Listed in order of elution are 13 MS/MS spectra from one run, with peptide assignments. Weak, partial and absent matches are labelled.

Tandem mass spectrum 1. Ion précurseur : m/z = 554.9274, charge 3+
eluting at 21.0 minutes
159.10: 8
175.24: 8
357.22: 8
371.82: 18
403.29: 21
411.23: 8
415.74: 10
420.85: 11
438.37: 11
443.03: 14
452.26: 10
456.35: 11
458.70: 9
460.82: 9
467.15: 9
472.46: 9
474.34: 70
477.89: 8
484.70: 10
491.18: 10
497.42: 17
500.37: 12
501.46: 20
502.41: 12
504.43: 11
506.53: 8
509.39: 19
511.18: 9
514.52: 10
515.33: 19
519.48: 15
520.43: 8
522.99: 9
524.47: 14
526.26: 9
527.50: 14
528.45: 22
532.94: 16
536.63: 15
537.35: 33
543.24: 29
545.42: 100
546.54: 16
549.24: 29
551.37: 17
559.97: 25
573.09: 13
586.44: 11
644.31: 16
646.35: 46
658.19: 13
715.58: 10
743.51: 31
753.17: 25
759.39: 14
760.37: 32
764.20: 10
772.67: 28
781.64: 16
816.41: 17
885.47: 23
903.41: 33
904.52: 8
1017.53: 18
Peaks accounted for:
* 175.24 = y1 +R
* 403.29 = y3 +LD
* 474.34 = y4 +A
* 545.42 = y5 +A
* 646.35 = y6 +T
* 760.37 = y7 +N
* 753.17 = y16 2+
* 781.64 = y17 2+ +G
* 159.10 = b2 +TG
* 644.31 = b8
* 759.39 = b9 +D
* 816.41 = b10 +G
* 903.41 = b11 +S
* 452.26 = b11 2+
* 1017.53 = b12 +N
* 509.39 = b12 2+
* 559.97 = b13 2+ +T
* 456.35 = y4-H2O
* 885.47 = b11-H2O
* 500.37 = b12-H2O 2+
* 586.44 = b14-H2O 2+
* 549.24 = prec-H2O 3+
* 546.54 = y5 iso1
Putative peptide: TGGGKN[+0.9840]GADGSNTAALDR (prob. 85%); another sequence or form (prob. 15%)
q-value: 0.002
Precursor neutral mass: 1661.760 Da
Residues the ladder does not order: G3-A8, L16-D17

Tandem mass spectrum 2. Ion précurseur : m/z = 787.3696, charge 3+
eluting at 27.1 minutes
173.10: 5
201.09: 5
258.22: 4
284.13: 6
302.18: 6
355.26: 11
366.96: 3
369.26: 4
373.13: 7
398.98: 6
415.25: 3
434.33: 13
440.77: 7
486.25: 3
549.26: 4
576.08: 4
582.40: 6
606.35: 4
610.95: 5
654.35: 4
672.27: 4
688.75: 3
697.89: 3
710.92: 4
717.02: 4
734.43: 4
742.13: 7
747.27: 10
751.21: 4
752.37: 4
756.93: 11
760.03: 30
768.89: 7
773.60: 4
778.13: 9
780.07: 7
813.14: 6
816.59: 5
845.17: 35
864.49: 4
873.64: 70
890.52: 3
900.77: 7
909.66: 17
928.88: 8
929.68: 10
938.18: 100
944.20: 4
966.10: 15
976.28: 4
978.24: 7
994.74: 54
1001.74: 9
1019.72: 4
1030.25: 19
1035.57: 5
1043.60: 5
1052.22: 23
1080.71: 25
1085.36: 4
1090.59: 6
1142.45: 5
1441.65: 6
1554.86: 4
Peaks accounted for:
* 434.33 = y4
* 549.26 = y5 +D
* 778.13 = y7 +ND
* 582.40 = y11 2+
* 760.03 = y14 2+ +PEE
* 816.59 = y15 2+ +I
* 845.17 = y16 2+ +G
* 938.18 = y17 2+ +E[+57.0215]
* 994.74 = y18 2+ +I
* 1030.25 = y19 2+ +A
* 1080.71 = y20 2+ +T
* 201.09 = b2 +AE
* 302.18 = b3 +T
* 373.13 = b4 +A
* 486.25 = b5 +I
* 672.27 = b6 +E[+57.0215]
* 258.22 = y2-H2O
* 928.88 = y17-H2O 2+
* 284.13 = b3-H2O
* 355.26 = b4-H2O
* 654.35 = b6-H2O
* 747.27 = b14-H2O 2+
* 173.10 = a2
Putative peptide: AETAIE[+57.0215]GIPEETRGANDDGTTR (prob. 60%); AETAIEGIPE[+57.0215]ETRGANDDGTTR (prob. 5%); AETAIEGIPEE[+57.0215]TRGANDDGTTR (prob. 5%); another sequence or form (prob. 30%)
Precursor neutral mass: 2359.087 Da

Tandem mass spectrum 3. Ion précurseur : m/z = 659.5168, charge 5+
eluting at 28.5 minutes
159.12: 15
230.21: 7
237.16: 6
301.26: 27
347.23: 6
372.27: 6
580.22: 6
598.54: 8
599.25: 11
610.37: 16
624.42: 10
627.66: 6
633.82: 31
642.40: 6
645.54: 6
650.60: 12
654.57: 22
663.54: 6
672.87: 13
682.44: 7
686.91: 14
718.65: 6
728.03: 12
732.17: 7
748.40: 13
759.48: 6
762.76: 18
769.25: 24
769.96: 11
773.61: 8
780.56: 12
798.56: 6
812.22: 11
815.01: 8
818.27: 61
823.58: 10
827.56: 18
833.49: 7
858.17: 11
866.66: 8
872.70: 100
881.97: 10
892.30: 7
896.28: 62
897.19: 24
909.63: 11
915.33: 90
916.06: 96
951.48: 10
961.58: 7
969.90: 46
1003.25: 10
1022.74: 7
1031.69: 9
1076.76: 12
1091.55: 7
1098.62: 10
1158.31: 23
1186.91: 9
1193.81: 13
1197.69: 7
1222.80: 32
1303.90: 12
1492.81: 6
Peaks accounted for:
* 301.26 = y3 +PGK
* 372.27 = y4 +A
* 833.49 = y8
* 961.58 = y9 +K
* 1197.69 = y11 +VH
* 663.54 = y12 2+ +Q
* 732.17 = y13 2+ +H
* 598.54 = y16 3+ +GIC[+57.0215]
* 1031.69 = y19 2+ +PGN[+0.9840]
* 769.25 = y21 3+ +SR
* 818.27 = y22 3+ +F
* 872.70 = y23 3+ +Y
* 896.28 = y24 3+ +A
* 915.33 = y25 3+ +G
* 969.90 = y26 3+ +Y
* 1003.25 = y27 3+ +T
* 159.12 = b2 +SA
* 230.21 = b3 +A
* 1076.76 = b11
* 916.06 = b18 2+
* 951.48 = b26 3+
* 1022.74 = y19-H2O 2+
* 827.56 = b17-H2O 2+
* 1158.31 = b22-H2O 2+
* 812.22 = y14 2+ or y22-H2O 3+
* 1098.62 = y10 or b21 2+
Putative peptide: SAAGTYGAYFSRPGN[+0.9840]GIC[+57.0215]HQVHKENFAAPGK (prob. 75%); SAAGTYGAYFSRPGNGIC[+57.0215]HQ[+0.9840]VHKENFAAPGK (prob. 10%); another sequence or form (prob. 15%)
Precursor neutral mass: 3292.548 Da

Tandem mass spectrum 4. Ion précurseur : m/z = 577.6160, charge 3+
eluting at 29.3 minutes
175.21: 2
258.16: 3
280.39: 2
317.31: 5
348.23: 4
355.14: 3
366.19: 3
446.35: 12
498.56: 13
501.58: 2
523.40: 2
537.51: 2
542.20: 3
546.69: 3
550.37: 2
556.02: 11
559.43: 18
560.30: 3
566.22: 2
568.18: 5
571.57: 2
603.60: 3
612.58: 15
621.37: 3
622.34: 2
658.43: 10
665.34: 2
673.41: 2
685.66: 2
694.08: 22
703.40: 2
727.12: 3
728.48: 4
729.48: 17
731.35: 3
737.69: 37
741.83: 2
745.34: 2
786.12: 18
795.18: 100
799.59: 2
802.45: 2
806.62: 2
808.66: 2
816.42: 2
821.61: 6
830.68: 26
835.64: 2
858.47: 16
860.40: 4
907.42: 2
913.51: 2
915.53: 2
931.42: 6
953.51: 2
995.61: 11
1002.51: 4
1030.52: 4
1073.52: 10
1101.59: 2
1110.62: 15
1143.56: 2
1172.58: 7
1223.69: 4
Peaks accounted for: none
Putative peptide: no confident match
Precursor neutral mass: 1729.826 Da

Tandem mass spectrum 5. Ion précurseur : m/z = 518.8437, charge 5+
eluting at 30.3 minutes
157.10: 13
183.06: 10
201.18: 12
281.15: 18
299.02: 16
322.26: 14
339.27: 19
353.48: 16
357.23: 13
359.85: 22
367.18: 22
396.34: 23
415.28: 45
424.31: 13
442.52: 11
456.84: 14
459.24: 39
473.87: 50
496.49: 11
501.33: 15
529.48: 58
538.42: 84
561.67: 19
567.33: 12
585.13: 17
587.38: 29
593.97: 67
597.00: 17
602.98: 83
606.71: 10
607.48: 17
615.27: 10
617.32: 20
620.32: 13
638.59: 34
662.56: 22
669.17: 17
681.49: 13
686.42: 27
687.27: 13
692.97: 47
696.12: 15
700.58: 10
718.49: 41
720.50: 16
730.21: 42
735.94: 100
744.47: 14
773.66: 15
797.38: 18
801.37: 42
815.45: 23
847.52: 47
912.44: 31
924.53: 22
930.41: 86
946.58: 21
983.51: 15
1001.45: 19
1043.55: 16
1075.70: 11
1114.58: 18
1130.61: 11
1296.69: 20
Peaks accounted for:
* 322.26 = y2 +FR
* 459.24 = y3 +H
* 587.38 = y4 +K
* 718.49 = y5 +M
* 359.85 = y5 2+
* 847.52 = y6 +E
* 424.31 = y6 2+
* 946.58 = y7 +V
* 473.87 = y7 2+
* 1075.70 = y8 +E
* 538.42 = y8 2+
* 602.98 = y9 2+ +E
* 638.59 = y10 2+ +A
* 696.12 = y11 2+ +D
* 669.17 = y16 3+
* 692.97 = y17 3+ +A
* 735.94 = y18 3+ +E
* 773.66 = y19 3+ +I
* 797.38 = y20 3+ +A
* 201.18 = b2 +EA
* 744.47 = y12-H2O 2+
* 183.06 = b2-H2O
* 367.18 = b4-H2O
* 567.33 = b6-H2O
Putative peptide: EAAIEALRDDDDAEEVEMKHFR with an M+1 precursor (prob. 99%)
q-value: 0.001
Precursor neutral mass: 2589.182 Da (M+1 peak)
Residues the ladder does not order: E1-A2, L7-D11, F21-R22

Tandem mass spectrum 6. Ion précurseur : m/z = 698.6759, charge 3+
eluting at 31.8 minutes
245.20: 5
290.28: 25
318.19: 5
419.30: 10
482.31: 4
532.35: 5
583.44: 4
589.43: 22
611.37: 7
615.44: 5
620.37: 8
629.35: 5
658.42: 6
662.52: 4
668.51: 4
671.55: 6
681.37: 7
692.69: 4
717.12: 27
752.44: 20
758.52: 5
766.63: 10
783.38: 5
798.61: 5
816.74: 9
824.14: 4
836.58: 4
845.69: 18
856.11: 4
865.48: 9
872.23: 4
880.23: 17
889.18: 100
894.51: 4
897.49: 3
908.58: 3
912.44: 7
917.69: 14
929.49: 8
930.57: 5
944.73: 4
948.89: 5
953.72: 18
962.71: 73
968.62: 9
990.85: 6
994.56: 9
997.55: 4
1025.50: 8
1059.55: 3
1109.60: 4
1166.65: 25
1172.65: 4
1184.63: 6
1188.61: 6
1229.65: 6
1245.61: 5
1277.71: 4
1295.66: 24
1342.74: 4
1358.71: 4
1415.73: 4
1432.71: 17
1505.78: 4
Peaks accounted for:
* 419.30 = y4
* 532.35 = y5 +I
* 589.43 = y6 +G
* 752.44 = y7 +Y
* 865.48 = y8 +L
* 994.56 = y9 +E
* 1109.60 = y10 +D
* 1166.65 = y11 +G
* 1295.66 = y12 +E
* 1432.71 = y13 +H
* 717.12 = y13 2+
* 766.63 = y14 2+ +V
* 816.74 = y15 2+ +T
* 845.69 = y16 2+ +G
* 889.18 = y17 2+ +S
* 962.71 = y18 2+ +F
* 318.19 = b2 +[+57.0215]-LF
* 662.52 = b6
* 1229.65 = b11
* 615.44 = b11 2+
* 1342.74 = b12 +L
* 1505.78 = b13 +Y
* 1415.73 = y13-NH3
* 836.58 = y16-H2O 2+
* 880.23 = y17-H2O 2+
* 953.72 = y18-H2O 2+
* 290.28 = a2
Putative peptide: [+57.0215]-LFSGTVHEGDELYGIGSQK (prob. 65%); another sequence or form (prob. 35%)
Precursor neutral mass: 2093.006 Da

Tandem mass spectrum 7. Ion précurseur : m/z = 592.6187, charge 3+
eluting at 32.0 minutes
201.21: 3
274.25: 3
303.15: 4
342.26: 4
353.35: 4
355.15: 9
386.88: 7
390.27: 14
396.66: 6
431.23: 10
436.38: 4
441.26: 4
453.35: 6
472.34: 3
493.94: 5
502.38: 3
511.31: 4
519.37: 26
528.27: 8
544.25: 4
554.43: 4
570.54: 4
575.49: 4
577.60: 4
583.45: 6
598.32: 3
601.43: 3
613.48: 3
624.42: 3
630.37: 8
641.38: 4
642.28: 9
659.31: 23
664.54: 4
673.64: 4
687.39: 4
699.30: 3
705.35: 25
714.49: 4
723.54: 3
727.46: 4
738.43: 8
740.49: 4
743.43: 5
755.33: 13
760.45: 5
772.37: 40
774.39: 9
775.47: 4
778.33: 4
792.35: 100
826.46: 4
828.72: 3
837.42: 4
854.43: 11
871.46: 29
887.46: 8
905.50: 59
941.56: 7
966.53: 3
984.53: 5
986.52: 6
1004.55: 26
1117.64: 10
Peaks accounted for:
* 390.27 = y3 +SQR
* 519.37 = y4 +E
* 705.35 = y5 +E[+57.0215]
* 792.35 = y6 +S
* 905.50 = y7 +L
* 453.35 = y7 2+
* 1004.55 = y8 +V
* 1117.64 = y9 +I
* 673.64 = y11 2+ +PM
* 431.23 = b4
* 528.27 = b5 +P
* 659.31 = b6 +M
* 772.37 = b7 +I
* 871.46 = b8 +V
* 436.38 = b8 2+
* 984.53 = b9 +L
* 687.39 = y5-H2O
* 774.39 = y6-H2O
* 887.46 = y7-H2O
* 986.52 = y8-H2O
* 641.38 = b6-H2O
* 642.28 = b6-NH3
* 755.33 = b7-NH3
* 854.43 = b8-NH3
* 966.53 = b9-H2O
Putative peptide: MGNQPMIVLSE[+57.0215]ESQR (prob. 70%); another sequence or form (prob. 30%)
Precursor neutral mass: 1774.834 Da

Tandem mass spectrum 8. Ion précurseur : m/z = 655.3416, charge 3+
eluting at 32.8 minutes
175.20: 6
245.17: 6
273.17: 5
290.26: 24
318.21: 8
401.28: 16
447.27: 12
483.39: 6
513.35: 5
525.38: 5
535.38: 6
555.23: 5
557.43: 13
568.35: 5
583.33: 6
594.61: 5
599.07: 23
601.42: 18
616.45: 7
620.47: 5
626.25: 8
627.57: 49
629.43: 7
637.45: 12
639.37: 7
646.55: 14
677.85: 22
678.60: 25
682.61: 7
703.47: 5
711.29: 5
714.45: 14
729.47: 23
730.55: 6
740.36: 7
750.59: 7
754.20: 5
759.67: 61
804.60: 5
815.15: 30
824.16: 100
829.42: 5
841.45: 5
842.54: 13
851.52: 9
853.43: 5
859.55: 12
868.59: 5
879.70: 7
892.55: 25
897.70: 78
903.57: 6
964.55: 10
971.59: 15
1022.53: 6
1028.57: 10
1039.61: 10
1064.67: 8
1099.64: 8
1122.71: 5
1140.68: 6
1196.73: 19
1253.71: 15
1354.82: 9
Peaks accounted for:
* 175.20 = y1 +R
* 401.28 = y3 +PE
* 601.42 = y5 +SI
* 714.45 = y6 +L
* 842.54 = y7 +K
* 971.59 = y8 +E
* 1099.64 = y10 +GA
* 1196.73 = y11 +P
* 599.07 = y11 2+
* 1253.71 = y12 +G
* 627.57 = y12 2+
* 1354.82 = y13 +T
* 677.85 = y13 2+
* 759.67 = y14 2+ +Y
* 824.16 = y15 2+ +E
* 897.70 = y16 2+ +F
* 318.21 = b2 +[+57.0215]-IF
* 447.27 = b3 +E
* 711.29 = b5 +YT
* 626.25 = b11 2+
* 682.61 = b12 2+ +L
* 583.33 = y5-H2O
* 815.15 = y15-H2O 2+
* 290.26 = a2
* 740.36 = a6
Putative peptide: [+57.0215]-IFEYTGPGAEKLSIPER (prob. 65%); another sequence or form (prob. 35%)
Precursor neutral mass: 1963.003 Da

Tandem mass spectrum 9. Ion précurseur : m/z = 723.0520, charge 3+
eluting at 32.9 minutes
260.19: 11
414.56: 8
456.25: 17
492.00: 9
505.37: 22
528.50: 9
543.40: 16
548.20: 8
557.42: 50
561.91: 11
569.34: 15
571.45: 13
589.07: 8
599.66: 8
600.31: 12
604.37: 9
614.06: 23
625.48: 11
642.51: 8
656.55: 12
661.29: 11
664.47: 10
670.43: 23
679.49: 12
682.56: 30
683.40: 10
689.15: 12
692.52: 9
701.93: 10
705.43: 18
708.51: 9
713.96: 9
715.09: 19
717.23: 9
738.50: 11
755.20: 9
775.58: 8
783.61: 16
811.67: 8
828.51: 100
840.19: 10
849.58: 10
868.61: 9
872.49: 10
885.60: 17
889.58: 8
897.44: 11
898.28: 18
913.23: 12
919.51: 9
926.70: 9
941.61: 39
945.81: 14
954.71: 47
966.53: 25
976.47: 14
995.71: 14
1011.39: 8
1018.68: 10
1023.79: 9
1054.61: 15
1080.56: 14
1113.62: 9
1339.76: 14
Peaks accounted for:
* 828.51 = y8
* 414.56 = y8 2+
* 941.61 = y9 +I
* 1054.61 = y10 +I
* 682.56 = y12 2+ +DH[+57.0215]
* 783.61 = y14 2+ +TT
* 840.19 = y15 2+ +I
* 1018.68 = y18 2+ +KDN
* 919.51 = b8
* 1113.62 = b9 +H[+57.0215]
* 557.42 = b9 2+
* 614.06 = b10 2+ +I
* 1339.76 = b11 +I
* 670.43 = b11 2+
* 898.28 = b16 2+
* 1011.39 = b18 2+ +IL
* 642.51 = y6-H2O
* 811.67 = y8-NH3
* 260.19 = y2 or b2
* 954.71 = y17 2+ or b17 2+
* 717.23 = prec-H2O 3+
Putative peptide: MKDNITTDH[+57.0215]IIPATADILK (prob. 30%); MKDNITTD[+57.0215]HIIPATADILK (prob. 30%); MKD[+57.0215]NITTDHIIPATADILK (prob. 10%); another sequence or form (prob. 30%)
Precursor neutral mass: 2166.134 Da

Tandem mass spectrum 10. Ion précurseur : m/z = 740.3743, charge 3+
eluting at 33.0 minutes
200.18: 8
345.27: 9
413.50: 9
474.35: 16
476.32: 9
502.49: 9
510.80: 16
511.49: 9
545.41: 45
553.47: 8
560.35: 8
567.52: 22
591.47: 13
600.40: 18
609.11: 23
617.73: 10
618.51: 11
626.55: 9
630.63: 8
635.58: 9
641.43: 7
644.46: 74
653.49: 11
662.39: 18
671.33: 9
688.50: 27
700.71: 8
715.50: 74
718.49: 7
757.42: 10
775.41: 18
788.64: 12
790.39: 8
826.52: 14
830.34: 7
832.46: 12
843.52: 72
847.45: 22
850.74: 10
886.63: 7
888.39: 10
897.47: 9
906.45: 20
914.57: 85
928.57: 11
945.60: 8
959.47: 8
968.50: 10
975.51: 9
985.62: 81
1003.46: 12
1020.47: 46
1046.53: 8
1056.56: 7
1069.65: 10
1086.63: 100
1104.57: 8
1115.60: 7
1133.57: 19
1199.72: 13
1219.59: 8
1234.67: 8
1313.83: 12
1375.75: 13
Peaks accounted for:
* 345.27 = y3 +AVR
* 474.35 = y4 +E
* 545.41 = y5 +A
* 644.46 = y6 +V
* 715.50 = y7 +A
* 914.57 = y9 +GK[+14.0157]
* 985.62 = y10 +A
* 1086.63 = y11 +T
* 1199.72 = y12 +I
* 600.40 = y12 2+
* 1313.83 = y13 +N
* 511.49 = y15 3+ +SM
* 830.34 = y16 2+ +Q
* 560.35 = b6
* 688.50 = b7 +Q
* 775.41 = b8 +S
* 906.45 = b9 +M
* 1020.47 = b10 +N
* 1133.57 = b11 +I
* 567.52 = b11 2+
* 1234.67 = b12 +T
* 617.73 = b12 2+
* 653.49 = b13 2+ +A
* 788.64 = b16 2+ +GK[+14.0157]A
* 1069.65 = y11-NH3
* 591.47 = y12-H2O 2+
* 671.33 = b7-NH3
* 757.42 = b8-H2O
* 888.39 = b9-H2O
* 1003.46 = b10-NH3
* 1115.60 = b11-H2O
Putative peptide: TSGQDAQSMNITAGK[+14.0157]AVAEAVR (prob. 80%); another sequence or form (prob. 20%)
Precursor neutral mass: 2218.101 Da

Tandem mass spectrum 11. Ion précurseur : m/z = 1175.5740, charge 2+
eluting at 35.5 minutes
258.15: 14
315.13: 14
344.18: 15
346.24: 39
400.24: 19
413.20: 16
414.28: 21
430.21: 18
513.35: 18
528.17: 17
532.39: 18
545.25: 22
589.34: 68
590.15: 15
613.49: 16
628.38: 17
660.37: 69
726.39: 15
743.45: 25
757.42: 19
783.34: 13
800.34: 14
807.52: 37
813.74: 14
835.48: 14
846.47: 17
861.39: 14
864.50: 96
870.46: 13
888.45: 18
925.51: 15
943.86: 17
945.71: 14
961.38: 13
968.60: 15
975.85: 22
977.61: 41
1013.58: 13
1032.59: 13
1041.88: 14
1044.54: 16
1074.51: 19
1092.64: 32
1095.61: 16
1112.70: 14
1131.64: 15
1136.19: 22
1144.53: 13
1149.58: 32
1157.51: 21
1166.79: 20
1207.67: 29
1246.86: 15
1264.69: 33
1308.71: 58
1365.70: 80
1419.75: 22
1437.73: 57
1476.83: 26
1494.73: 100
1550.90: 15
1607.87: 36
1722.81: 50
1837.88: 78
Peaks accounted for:
* 346.24 = y3 +AQK
* 532.39 = y5 +SV
* 589.34 = y6 +G
* 660.37 = y7 +A
* 807.52 = y8 +F
* 864.50 = y9 +G
* 977.61 = y10 +L
* 1092.64 = y11 +D
* 1207.67 = y12 +D
* 1308.71 = y13 +T
* 1437.73 = y14 +E
* 1550.90 = y15 +I
* 1722.81 = y16 +D[+57.0215]
* 1837.88 = y17 +D
* 400.24 = b4
* 513.35 = b5 +L
* 628.38 = b6 +D
* 800.34 = b7 +D[+57.0215]
* 846.47 = y9-H2O
* 1074.51 = y11-H2O
* 1419.75 = y14-H2O
* 783.34 = b7-NH3
* 258.15 = a3 or y2-NH3
* 1166.79 = prec-H2O 2+
* 590.15 = y6 iso1
Putative peptide: VVSNLDD[+57.0215]IETDDLGFAGSVAQK (prob. 25%); VVSNLDDIETDD[+57.0215]LGFAGSVAQK (prob. 20%); VVSNLDDIETD[+57.0215]DLGFAGSVAQK (prob. 15%); VVSNLDDIE[+57.0215]TDDLGFAGSVAQK (prob. 10%); another sequence or form (prob. 30%)
Precursor neutral mass: 2349.133 Da

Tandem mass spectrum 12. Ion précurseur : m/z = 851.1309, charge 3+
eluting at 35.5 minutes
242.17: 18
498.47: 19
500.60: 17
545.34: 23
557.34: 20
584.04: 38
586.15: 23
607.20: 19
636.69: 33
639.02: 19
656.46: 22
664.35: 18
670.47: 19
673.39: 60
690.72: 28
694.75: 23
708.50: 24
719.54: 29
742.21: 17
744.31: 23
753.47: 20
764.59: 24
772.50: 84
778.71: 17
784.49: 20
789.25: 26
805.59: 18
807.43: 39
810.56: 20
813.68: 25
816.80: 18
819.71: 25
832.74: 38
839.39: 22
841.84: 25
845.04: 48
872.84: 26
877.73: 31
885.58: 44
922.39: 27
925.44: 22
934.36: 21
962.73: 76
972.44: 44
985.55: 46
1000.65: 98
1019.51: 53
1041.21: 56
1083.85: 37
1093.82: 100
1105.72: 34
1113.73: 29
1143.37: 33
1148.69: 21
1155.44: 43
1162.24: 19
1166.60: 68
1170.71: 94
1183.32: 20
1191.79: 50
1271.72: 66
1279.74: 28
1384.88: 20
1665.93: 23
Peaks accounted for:
* 545.34 = y4
* 673.39 = y5 +K
* 772.50 = y6 +V
* 885.58 = y7 +I
* 1000.65 = y8 +D
* 1113.73 = y9 +I
* 557.34 = y9 2+
* 1170.71 = y10 +G
* 586.15 = y10 2+
* 1271.72 = y11 +T
* 636.69 = y11 2+
* 1384.88 = y12 +L
* 872.84 = y15 2+ +TEE
* 922.39 = y16 2+ +V
* 972.44 = y17 2+ +T
* 1041.21 = y18 2+ +H
* 694.75 = y18 3+
* 1105.72 = y19 2+ +E
* 1155.44 = y20 2+ +V
* 242.17 = b2 +IQ
* 607.20 = b5 +VEH
* 708.50 = b6 +T
* 807.43 = b7 +V
* 1166.60 = b10 +TEE
* 584.04 = b10 2+
* 1279.74 = b11 +L
* 690.72 = b12 2+ +T
* 719.54 = b13 2+ +G
* 1665.93 = b15 +ID
* 656.46 = y5-NH3
* 1019.51 = b9-H2O
* 845.04 = prec-H2O 3+
Putative peptide: IQVEHTVTEELTGIDIVKEQLR with an M+1 precursor (prob. 99%)
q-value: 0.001
Precursor neutral mass: 2550.371 Da (M+1 peak)
Residues the ladder does not order: I1-Q2, T8-E10, E19-R22

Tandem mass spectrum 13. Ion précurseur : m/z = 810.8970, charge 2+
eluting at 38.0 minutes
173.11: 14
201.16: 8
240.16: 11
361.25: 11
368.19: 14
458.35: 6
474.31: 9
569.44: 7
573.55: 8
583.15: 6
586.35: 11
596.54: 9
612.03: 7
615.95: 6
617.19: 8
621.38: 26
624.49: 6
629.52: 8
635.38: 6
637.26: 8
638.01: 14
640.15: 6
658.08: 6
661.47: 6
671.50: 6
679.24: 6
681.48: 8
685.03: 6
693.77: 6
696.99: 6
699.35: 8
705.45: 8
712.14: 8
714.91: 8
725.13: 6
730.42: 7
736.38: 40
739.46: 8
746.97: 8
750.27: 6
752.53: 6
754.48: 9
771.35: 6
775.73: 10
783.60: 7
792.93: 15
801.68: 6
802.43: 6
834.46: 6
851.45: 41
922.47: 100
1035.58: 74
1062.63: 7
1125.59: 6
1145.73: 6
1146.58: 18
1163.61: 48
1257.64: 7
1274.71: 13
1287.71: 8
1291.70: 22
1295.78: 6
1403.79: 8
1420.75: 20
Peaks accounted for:
* 361.25 = y2 +E[+57.0215]R
* 474.31 = y3 +I
* 621.38 = y4 +F
* 736.38 = y5 +D
* 851.45 = y6 +D
* 922.47 = y7 +A
* 1035.58 = y8 +L
* 1163.61 = y9 +Q
* 1291.70 = y10 +Q
* 1420.75 = y11 +E
* 201.16 = b2 +SI
* 458.35 = b4 +EQ
* 586.35 = b5 +Q
* 699.35 = b6 +L
* 834.46 = y6-NH3
* 1145.73 = y9-H2O
* 1146.58 = y9-NH3
* 1274.71 = y10-NH3
* 569.44 = b5-NH3
* 681.48 = b6-H2O
* 752.53 = b7-H2O
* 173.11 = a2
* 671.50 = a6
Putative peptide: SIEQQLADDFIE[+57.0215]R (prob. 75%); another sequence or form (prob. 25%)
Precursor neutral mass: 1619.779 Da

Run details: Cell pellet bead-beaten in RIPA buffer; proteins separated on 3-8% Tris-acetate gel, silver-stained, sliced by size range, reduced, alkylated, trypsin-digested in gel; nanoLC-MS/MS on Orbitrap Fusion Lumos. The sample: run type: fraction series; organism: Candidatus Nanohaloarchaeum antarcticus with Halorubrum lacusprofundi (enrichment co-culture); material: cells (whole cell protein extract); extract: SDS-PAGE gel slice, in-gel trypsin digest; fraction: gel slice 95-175 kDa. Digestion of the proteins employed trypsin. The instrument was Orbitrap Fusion Lumos. MS2 resolution: low (0.5 m/z tolerance).